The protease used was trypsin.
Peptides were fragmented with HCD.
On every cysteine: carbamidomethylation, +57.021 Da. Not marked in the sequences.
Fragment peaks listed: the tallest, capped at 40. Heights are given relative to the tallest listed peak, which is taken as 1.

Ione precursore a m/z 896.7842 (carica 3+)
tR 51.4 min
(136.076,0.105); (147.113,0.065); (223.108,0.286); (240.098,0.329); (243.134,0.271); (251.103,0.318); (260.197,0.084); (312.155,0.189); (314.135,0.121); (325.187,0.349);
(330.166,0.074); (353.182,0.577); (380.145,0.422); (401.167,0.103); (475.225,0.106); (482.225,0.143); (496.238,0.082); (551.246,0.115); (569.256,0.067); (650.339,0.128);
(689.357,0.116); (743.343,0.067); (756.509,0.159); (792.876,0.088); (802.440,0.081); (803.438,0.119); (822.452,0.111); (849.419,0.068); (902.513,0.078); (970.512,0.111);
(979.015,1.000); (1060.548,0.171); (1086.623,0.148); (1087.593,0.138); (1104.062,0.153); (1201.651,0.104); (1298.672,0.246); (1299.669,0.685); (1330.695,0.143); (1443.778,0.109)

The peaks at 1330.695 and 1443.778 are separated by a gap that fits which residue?
The residue mass of leucine or isoleucine (L/I) is 113.084, which matches the gap of 113.083.

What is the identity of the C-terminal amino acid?
Lysine, K.

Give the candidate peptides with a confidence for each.
(pyro)-QQIESYPTDSILEDQSDQRVIIK
Estimated probability: 0.99
Alternatives: n/a

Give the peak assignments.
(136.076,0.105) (immonium Y); (147.113,0.065) (y1); (223.108,0.286) (int SY-CO); (240.098,0.329) (b2); (243.134,0.271) (int IE); (251.103,0.318) (int SY); (260.197,0.084) (y2); (312.155,0.189) (int IES-H2O); (314.135,0.121) (int PTD); (325.187,0.349) (a3);
(330.166,0.074) (int IES); (353.182,0.577) (b3); (380.145,0.422) (int ESY); (401.167,0.103) (int PTDS); (475.225,0.106) (?); (482.225,0.143) (b4); (496.238,0.082) (?); (551.246,0.115) (b5-H2O); (569.256,0.067) (b5); (650.339,0.128) (?);
(689.357,0.116) (?); (743.343,0.067) (?); (756.509,0.159) (y6); (792.876,0.088) (?); (802.440,0.081) (?); (803.438,0.119) (?); (822.452,0.111) (y14^2+); (849.419,0.068) (?); (902.513,0.078) (?); (970.512,0.111) (?);
(979.015,1.000) (y17^2+); (1060.548,0.171) (y18^2+); (1086.623,0.148) (y9); (1087.593,0.138) (?); (1104.062,0.153) (y19^2+); (1201.651,0.104) (y10); (1298.672,0.246) (?); (1299.669,0.685) (?); (1330.695,0.143) (y11); (1443.778,0.109) (y12)

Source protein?
SWI/SNF-related matrix-associated actin-dependent regulator of chromatin subfamily B member 1 (SMARCB1, Q12824, Homo sapiens), residues 243 to 265.

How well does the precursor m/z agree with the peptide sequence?
Since the calculated m/z is 896.7836, the error works out to +0.7 ppm.

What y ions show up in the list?
y1, y2, y6, y9, y10, y11, y12, y14, y17, y18 and y19.